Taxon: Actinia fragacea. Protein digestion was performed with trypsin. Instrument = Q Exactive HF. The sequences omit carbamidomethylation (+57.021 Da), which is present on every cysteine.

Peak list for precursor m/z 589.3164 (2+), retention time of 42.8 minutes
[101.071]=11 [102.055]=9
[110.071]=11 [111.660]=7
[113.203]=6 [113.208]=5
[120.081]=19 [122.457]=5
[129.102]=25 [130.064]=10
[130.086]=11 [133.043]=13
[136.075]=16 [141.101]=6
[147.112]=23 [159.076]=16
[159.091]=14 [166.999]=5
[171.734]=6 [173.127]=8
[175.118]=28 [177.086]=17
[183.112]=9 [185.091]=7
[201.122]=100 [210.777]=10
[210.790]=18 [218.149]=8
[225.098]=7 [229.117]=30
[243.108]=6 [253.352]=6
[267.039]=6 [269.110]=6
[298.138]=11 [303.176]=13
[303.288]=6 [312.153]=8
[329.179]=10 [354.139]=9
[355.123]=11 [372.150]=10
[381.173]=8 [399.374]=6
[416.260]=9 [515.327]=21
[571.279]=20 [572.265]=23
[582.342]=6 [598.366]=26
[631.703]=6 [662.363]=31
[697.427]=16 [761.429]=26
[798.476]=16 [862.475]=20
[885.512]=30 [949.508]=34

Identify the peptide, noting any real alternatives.
DLSTVM[+15.9949]VLQR (almost certain)

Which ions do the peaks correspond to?
101.071  Q immonium
175.118  y1
201.122  a2
229.117  b2
298.138  b3-H2O
303.176  y2
416.260  y3
515.327  y4
598.366  y5-CH4SO
662.363  y5
697.427  y6-CH4SO
761.429  y6
798.476  y7-CH4SO
862.475  y7
885.512  y8-CH4SO
949.508  y8

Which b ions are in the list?
b2.

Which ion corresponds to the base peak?
You are looking at a2 at m/z 201.122, which corresponds to the first 2 residues (DL), charge 1+, minus CO.

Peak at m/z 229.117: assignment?
m/z 229.117 is identified as b2, representing the first 2 residues (DL), charge 1+.

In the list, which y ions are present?
y1, y2, y3, y4, y5, y6, y7 and y8.